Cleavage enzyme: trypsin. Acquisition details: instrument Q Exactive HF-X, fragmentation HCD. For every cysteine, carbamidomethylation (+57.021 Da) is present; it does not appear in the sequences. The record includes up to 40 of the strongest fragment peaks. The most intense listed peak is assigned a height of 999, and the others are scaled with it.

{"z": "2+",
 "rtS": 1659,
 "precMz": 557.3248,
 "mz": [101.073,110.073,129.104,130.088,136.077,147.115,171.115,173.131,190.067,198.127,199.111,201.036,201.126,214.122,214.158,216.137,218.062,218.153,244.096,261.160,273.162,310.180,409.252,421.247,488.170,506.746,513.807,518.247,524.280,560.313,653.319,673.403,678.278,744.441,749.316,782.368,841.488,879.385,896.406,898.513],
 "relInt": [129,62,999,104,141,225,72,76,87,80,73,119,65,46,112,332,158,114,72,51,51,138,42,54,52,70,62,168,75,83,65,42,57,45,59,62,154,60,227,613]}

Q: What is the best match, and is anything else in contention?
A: {"SKGPAINEVAK": "firm, 99%"}

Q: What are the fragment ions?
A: 129.104 is y1-H2O, 130.088 is y1-NH3, 147.115 is y1, 198.127 is b2-H2O, 199.111 is b2-NH3, 201.126 is y2-NH3, 216.137 is b2, 218.153 is y2, 273.162 is b3, 421.247 is y8(2+), 513.807 is y10(2+), 560.313 is y5, 673.403 is y6, 744.441 is y7, 841.488 is y8, 898.513 is y9
Probably mixed in: GCNEEDVYK (2+), giving 218.062 is b2, 310.180 is y2, 409.252 is y3, 524.280 is y4, 653.319 is y5, 782.368 is y6